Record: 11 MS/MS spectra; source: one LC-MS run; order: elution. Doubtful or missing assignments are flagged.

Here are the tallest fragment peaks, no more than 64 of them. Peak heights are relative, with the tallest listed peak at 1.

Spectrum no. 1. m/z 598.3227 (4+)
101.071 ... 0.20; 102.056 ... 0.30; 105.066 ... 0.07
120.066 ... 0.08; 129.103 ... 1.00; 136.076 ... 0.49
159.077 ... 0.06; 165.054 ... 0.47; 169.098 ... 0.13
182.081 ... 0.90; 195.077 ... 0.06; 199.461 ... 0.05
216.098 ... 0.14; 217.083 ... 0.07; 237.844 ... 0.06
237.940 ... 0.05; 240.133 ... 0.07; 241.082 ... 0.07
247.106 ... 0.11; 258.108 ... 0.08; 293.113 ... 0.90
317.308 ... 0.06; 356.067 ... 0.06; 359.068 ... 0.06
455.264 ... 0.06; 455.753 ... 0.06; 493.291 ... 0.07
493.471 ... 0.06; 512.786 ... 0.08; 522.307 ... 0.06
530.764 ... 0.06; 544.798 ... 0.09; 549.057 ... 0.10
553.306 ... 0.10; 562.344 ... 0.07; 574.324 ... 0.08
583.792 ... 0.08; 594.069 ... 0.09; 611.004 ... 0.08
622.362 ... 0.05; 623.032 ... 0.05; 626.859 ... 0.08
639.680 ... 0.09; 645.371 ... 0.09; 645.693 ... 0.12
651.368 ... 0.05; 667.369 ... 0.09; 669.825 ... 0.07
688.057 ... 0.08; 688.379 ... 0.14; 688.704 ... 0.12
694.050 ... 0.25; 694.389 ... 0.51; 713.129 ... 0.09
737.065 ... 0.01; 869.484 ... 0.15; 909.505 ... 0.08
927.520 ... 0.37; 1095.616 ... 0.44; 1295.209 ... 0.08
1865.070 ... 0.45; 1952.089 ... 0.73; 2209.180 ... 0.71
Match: KSSATVGPKAPAVGKKASQASQEY 90%
Order taken from the database: K1-V6, G7-A10, V13-A20
Interpreted peaks: Imm-Q at 101.071, Imm-E at 102.056, Imm-Y at 136.076, int SA at 159.077, int AP at 169.098, y1 at 182.081, int SQ at 216.098, int APA at 240.133, int QE at 258.108, y2-H2O at 293.113, b10-H2O^2 at 455.264, b10-NH3^2 at 455.753, b11^2 at 512.786, b6 at 574.324, prec-NH3^4 at 594.069, b20^3 at 622.362, b21^3 at 651.368, b22^3 at 694.050, b22^3 isotope at 694.389, b23^3 at 737.065, b10-H2O at 909.505, b10 at 927.520, b12 at 1095.616, b20 at 1865.070, b21 at 1952.089, b23 at 2209.180

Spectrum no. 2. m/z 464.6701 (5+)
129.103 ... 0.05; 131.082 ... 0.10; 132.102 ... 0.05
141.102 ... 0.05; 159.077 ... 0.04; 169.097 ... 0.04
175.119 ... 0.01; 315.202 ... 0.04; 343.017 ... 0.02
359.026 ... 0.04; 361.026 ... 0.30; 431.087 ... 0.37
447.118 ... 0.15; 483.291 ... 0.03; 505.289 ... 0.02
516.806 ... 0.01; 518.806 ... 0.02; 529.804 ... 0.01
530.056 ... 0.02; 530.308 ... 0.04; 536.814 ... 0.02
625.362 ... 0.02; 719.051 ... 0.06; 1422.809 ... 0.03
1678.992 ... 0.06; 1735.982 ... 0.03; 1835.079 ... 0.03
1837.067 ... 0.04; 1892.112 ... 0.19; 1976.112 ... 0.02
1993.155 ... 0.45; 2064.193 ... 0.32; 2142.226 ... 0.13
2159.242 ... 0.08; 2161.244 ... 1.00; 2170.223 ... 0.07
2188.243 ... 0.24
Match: SAPATGGVKKPHRYRPGTVALR 90%
Order taken from the database: S1-A2, G7-V8, P11-R13, Y14-L21
Interpreted peaks: a2 at 131.082, int AP-CO at 141.102, b2 at 159.077, int AP at 169.097, y1 at 175.119, y9^2 at 516.806, y12 at 1422.809, y14 at 1678.992, y16 at 1835.079, y17 at 1892.112, y18 at 1993.155, y19 at 2064.193, y20 at 2161.244

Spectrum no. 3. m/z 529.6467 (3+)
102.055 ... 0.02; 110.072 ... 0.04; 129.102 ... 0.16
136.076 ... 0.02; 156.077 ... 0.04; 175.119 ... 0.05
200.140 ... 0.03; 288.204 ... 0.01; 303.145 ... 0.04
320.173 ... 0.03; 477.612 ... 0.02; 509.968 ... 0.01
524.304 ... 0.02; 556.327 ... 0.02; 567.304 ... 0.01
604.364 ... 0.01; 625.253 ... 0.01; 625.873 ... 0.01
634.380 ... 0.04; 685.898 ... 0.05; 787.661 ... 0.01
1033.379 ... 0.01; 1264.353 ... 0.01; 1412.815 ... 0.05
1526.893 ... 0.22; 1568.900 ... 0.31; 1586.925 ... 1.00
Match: RYRPGTVALREIR 60%
Interpreted peaks: Imm-E at 102.055, Imm-Y at 136.076, y1 at 175.119, y2 at 288.204, b2-NH3 at 303.145, b2 at 320.173, y12^3 at 477.612, y10^2 at 556.327, y11-NH3^2 at 625.873, y11^2 at 634.380, b12 at 1412.815, prec at 1586.925

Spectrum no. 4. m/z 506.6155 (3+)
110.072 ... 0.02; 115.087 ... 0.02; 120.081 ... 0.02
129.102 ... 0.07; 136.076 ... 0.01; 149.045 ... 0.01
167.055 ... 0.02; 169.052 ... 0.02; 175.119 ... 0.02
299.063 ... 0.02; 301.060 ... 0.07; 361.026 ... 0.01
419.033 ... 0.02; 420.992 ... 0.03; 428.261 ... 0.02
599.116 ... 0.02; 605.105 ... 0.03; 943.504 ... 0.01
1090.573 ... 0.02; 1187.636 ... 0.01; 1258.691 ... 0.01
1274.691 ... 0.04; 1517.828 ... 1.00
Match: SRSSRAGLQFPVGR 90%
Order taken from the database: S1-R2, S3-Q9, V12-G13
Interpreted peaks: Imm-F at 120.081, y1 at 175.119, y4 at 428.261, b9 at 943.504, b10 at 1090.573, b11 at 1187.636, y12 at 1274.691, prec at 1517.828

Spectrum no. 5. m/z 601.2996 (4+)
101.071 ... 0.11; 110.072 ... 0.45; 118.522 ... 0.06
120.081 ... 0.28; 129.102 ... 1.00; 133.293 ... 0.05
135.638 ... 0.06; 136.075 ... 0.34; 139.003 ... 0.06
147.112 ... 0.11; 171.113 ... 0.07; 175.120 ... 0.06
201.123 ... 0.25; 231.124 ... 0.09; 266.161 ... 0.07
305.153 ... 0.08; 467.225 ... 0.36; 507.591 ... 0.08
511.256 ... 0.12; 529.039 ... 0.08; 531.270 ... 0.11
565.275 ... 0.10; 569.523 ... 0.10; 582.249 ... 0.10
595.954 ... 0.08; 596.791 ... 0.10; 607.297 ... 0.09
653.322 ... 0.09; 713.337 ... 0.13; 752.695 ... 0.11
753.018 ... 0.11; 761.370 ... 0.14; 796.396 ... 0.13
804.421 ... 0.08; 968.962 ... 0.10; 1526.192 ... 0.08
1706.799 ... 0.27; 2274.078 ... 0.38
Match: KHTTDLDASKIRSGYFDERY 90%
Order taken from the database: T3-D5, S9-K10, I11-F16, E18-Y20
Interpreted peaks: Imm-H at 110.072, Imm-F at 120.081, Imm-Y at 136.075, b2 at 266.161, y3 at 467.225, y12^3 at 507.591, y13^3 at 531.270, b5-H2O at 565.275, y4 at 582.249, prec-H2O^4 at 596.791, y15^3 at 607.297, y10^2 at 653.322, y13^2 at 796.396, y14 at 1706.799, y19 at 2274.078

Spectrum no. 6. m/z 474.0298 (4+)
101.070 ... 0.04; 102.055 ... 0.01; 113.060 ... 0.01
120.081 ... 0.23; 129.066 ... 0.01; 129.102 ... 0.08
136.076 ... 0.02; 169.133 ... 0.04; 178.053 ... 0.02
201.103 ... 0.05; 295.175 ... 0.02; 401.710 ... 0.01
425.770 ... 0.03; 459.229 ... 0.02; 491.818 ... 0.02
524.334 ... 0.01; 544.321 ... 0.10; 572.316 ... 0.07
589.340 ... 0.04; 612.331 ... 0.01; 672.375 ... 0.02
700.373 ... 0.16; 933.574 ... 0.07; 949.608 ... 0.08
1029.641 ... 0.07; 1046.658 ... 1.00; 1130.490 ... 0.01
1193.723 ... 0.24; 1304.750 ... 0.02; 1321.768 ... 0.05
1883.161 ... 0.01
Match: SSRAGLQFPVGRVHRLL 90%
Order taken from the database: S1-G5, G11-L17
Interpreted peaks: Imm-Q at 101.070, Imm-F at 120.081, int AG at 129.066, y7^2 at 425.770, b5 at 459.229, a6 at 544.321, b6 at 572.316, a7 at 672.375, b7 at 700.373, y8 at 949.608, y9-NH3 at 1029.641, y9 at 1046.658, y10 at 1193.723, y11-NH3 at 1304.750, y11 at 1321.768

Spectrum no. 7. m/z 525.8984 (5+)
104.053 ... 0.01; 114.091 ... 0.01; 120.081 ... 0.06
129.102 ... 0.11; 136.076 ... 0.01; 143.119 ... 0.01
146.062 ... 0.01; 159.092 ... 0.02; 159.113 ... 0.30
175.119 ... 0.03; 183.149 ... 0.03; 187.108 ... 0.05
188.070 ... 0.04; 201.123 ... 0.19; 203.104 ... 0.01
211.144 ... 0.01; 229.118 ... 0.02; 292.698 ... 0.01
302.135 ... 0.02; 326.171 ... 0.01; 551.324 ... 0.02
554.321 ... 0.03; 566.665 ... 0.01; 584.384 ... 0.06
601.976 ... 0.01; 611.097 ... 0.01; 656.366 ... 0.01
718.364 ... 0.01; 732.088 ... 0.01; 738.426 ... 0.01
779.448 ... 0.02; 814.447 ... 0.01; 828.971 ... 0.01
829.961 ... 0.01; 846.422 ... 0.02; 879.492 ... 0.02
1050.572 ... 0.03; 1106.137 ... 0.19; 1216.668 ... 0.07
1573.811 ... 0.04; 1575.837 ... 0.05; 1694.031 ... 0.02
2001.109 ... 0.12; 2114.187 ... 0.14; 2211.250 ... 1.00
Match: SVDIPLDKTVVNKDVFRDPALKR 99%
Order taken from the database: S1-V2, D7-K8, V11-K13, V15-D18, P19-K22
Interpreted peaks: Imm-F at 120.081, a2 at 159.113, y1 at 175.119, int IP-CO at 183.149, b2 at 187.108, int TV at 201.123, int IP at 211.144, int DI at 229.118, y5^2 at 292.698, b3 at 302.135, int DIP at 326.171, y9^2 at 551.324, y5 at 584.384, y13^2 at 779.448, y14^2 at 828.971, y15^2 at 879.492, b10-H2O at 1050.572, y19^2 at 1106.137, y10 at 1216.668, y17 at 2001.109, y18 at 2114.187, y19 at 2211.250

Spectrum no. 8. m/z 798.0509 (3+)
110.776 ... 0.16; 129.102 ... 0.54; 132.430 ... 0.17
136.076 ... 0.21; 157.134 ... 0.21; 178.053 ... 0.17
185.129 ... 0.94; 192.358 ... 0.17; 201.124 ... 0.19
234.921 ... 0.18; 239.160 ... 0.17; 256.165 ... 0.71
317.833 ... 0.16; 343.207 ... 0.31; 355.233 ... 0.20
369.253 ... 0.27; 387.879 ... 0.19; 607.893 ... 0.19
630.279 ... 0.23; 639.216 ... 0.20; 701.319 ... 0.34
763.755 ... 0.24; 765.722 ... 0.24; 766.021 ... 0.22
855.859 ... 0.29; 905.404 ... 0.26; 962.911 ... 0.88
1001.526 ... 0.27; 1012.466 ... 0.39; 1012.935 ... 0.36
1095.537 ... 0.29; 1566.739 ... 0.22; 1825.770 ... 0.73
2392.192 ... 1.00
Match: IAALVVDNGSGMC[Carbamidomethyl]KAGFAGDDAPR 90%
Order taken from the database: I1-A2, N8-A15, G16-F17, G19-D21, A22-R24
Interpreted peaks: a2 at 157.134, b2 at 185.129, b3 at 256.165, y3 at 343.207, int AALV at 355.233, b4 at 369.253, y6 at 630.279, y7 at 701.319, y17^2 at 855.859, y9 at 905.404, y19^2 at 962.911, y20^2 at 1012.466, y18 at 1825.770

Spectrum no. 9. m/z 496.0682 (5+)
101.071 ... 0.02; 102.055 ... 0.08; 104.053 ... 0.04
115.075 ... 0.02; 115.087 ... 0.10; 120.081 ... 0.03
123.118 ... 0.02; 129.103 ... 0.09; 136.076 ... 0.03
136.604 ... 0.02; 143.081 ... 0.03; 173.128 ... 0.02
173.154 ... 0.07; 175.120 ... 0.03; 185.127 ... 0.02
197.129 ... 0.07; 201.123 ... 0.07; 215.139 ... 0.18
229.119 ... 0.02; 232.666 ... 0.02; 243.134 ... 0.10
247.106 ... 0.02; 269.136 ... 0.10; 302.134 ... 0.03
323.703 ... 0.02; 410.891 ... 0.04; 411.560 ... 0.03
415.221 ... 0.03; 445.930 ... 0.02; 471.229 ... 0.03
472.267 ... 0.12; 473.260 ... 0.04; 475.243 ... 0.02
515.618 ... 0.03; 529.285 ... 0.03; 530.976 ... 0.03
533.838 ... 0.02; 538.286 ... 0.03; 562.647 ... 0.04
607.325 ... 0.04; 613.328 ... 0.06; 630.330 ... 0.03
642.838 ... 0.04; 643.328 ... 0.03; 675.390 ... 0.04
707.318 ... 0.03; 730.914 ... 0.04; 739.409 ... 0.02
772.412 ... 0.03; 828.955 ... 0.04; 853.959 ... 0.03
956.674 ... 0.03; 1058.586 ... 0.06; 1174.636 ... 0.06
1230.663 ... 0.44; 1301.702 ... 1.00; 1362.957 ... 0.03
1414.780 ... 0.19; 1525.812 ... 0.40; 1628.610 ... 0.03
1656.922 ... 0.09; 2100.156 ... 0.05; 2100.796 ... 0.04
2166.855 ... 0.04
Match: EYLTAEILELAGNAARDNKKTR 90%
Order taken from the database: E1-E6, G12-D17, N18-T21
Interpreted peaks: a1 at 102.055, int AA-CO at 115.087, Imm-Y at 136.076, int AA at 143.081, y1 at 175.120, int LA at 185.127, int LT-H2O at 197.129, int LT at 215.139, int EI at 243.134, int TAE at 302.134, y5^2 at 323.703, y11^3 at 410.891, int LTAE at 415.221, y13^3 at 472.267, y11-NH3^2 at 607.325, y12-NH3^2 at 642.838, b6 at 707.318, y14^2 at 772.412, y15^2 at 828.955, y11 at 1230.663, y12 at 1301.702, y13 at 1414.780, y14-H2O at 1525.812, y15 at 1656.922

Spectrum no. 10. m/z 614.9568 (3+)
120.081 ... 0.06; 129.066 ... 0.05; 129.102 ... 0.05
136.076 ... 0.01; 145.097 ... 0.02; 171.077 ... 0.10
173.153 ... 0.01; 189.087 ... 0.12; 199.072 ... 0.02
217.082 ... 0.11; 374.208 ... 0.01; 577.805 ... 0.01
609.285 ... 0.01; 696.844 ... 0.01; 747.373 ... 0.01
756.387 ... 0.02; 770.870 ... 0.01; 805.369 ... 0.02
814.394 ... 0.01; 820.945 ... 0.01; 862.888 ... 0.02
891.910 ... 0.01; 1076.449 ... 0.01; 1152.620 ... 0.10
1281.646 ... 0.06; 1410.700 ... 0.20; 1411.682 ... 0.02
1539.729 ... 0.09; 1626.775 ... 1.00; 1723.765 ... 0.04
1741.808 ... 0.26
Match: TDSEEEIREAFRVFD 90%
Order taken from the database: I7-D15
Interpreted peaks: Imm-F at 120.081, a2 at 189.087, b2-H2O at 199.072, b2 at 217.082, prec-NH3^3 at 609.285, y11-H2O^2 at 696.844, y13-NH3^2 at 805.369, y14-NH3^2 at 862.888, y9 at 1152.620, y10 at 1281.646, y11 at 1410.700, y12 at 1539.729, y13 at 1626.775, y14-H2O at 1723.765, y14 at 1741.808

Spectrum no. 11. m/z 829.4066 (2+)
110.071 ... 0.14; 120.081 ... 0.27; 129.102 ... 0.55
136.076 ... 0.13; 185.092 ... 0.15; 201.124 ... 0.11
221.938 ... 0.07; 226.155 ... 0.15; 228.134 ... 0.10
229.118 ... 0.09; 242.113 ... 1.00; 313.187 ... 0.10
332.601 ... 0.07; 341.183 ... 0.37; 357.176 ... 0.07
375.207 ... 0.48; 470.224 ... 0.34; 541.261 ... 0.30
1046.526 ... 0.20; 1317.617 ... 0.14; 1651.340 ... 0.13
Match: [Acetyl]-AAGVEAAAEVAATEPKM 90%
Order taken from the database: A1-A2, A8-E14, P15-M17
Interpreted peaks: b2 at 185.092, int VE-CO at 201.124, int PK at 226.155, int AGV at 228.134, int VE at 229.118, b3 at 242.113, a4 at 313.187, b4 at 341.183, int AGVE at 357.176, y3 at 375.207, b5 at 470.224, b6 at 541.261, y10 at 1046.526

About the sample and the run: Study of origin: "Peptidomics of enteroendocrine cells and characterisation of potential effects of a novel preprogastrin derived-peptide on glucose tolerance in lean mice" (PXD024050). The sample material stems from Mus musculus. FACS-sorted cells or tissue homogenised in 6 M guanidine HCl, 80% acetonitrile precipitation, HLB µElution SPE, reduction and alkylation; nano-flow LC-MS/MS on Q Exactive Plus, data-dependent acquisition, PEAKS identification. Protease treatment was omitted before the peptides were measured.